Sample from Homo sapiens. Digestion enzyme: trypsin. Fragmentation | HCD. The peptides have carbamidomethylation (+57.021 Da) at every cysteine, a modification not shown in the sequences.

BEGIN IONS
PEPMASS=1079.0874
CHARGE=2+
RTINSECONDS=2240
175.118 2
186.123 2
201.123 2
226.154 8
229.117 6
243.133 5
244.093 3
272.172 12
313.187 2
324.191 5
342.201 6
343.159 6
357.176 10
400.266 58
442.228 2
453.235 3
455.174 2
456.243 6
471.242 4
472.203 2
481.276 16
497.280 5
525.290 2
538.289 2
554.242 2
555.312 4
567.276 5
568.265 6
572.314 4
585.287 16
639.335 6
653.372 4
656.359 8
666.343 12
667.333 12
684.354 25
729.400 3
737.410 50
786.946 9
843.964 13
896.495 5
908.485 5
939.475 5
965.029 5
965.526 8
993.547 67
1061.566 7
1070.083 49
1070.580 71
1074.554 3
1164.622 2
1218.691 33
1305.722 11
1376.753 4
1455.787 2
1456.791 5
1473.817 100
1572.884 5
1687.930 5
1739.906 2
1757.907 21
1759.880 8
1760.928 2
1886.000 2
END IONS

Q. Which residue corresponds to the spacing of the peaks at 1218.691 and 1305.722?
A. Here the gap is 87.031, a match for serine (S) with its residue mass of 87.032.

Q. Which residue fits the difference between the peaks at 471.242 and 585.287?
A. The observed gap, 114.045, agrees with the residue mass of asparagine (N), 114.043.

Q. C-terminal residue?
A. R, that is, arginine.

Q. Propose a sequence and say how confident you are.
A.
- EVLENVPASPKPPNLGDKPR - high

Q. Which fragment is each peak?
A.
175.12 → y1
201.12 → a2
226.15 → int(PK)
229.12 → b2
243.13 → int(LE)
244.09 → int(EN)
272.17 → y2
313.19 → int(SPK)
324.19 → b3-H2O
342.20 → b3
343.16 → int(ENV)
357.18 → int(LEN)
400.27 → y3
453.24 → b4-H2O
456.24 → int(VLEN)
471.24 → b4
481.28 → int(PASPK)
497.28 → y4-H2O
567.28 → b5-H2O
568.27 → b5-NH3
572.31 → y5
585.29 → b5
653.37 → y12++
656.36 → a6
666.34 → b6-H2O
667.33 → b6-NH3
684.35 → b6
737.41 → y14++
786.95 → y15++
843.96 → y16++
896.50 → y8
908.49 → y17++
939.48 → b9
965.03 → y18++
965.53 → y18++ iso1
993.55 → y9
1070.08 → p-H2O++
1070.58 → p-NH3++
1164.62 → b11
1218.69 → y11
1305.72 → y12
1376.75 → y13
1456.79 → y14-NH3
1473.82 → y14
1572.88 → y15
1739.91 → b17-H2O
1757.91 → b17
1886.00 → b18

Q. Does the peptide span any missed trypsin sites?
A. No missed sites.

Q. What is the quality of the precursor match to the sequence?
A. Theoretical m/z = 1079.0868, thus error = +0.6 ppm.

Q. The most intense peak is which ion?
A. The m/z 1473.817 peak is y14, meaning the last 14 residues (PASPKPPNLGDKPR), charge 1+.